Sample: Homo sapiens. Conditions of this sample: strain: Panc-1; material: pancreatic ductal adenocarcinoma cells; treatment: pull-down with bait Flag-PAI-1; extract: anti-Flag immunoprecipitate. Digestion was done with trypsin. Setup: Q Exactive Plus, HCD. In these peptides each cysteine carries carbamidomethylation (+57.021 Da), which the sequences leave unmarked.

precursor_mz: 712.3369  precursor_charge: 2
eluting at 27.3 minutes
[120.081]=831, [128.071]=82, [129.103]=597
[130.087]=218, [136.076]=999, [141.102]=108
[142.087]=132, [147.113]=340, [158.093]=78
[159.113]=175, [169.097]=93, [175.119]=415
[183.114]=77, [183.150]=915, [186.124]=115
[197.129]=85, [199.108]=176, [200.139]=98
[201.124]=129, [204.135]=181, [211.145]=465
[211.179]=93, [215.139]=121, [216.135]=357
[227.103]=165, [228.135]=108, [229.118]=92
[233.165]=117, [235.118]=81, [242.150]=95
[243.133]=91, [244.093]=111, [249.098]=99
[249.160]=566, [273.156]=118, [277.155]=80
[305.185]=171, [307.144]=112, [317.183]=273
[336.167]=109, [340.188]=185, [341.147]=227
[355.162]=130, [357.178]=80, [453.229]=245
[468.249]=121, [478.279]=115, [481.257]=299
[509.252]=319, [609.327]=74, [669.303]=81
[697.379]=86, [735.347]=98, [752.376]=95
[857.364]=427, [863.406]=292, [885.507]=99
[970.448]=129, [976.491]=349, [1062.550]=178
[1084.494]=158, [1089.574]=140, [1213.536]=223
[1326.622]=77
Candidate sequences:
1. PLENLGMTDMFR | 99%
PTMs: none
Formula: C61H98N16O19S2
Share of listed intensity explained: 32%
Bonds covered: 8 of 11
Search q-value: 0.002
Protein match: Plasminogen activator inhibitor 1 (SERPINE1, P05121)
Location: 312-323
Neutral mass: 1422.659 Da
Stretches of unproven order: G6-M7, T8-D9, M10-F11
Assignments: 175.119 (y1+ +R) | 453.229 (y3+ +MF) | 669.303 (y5+ +TD) | 857.364 (y7+ +GM) | 970.448 (y8+ +L) | 1084.494 (y9+ +N) | 1213.536 (y10+ +E) | 1326.622 (y11+ +L) | 211.145 (b2+ +PL) | 340.188 (b3+ +E) | 158.093 (y1-NH3+) | 183.150 (a2+) | 357.178 (int. LEN) | 120.081 (imm F)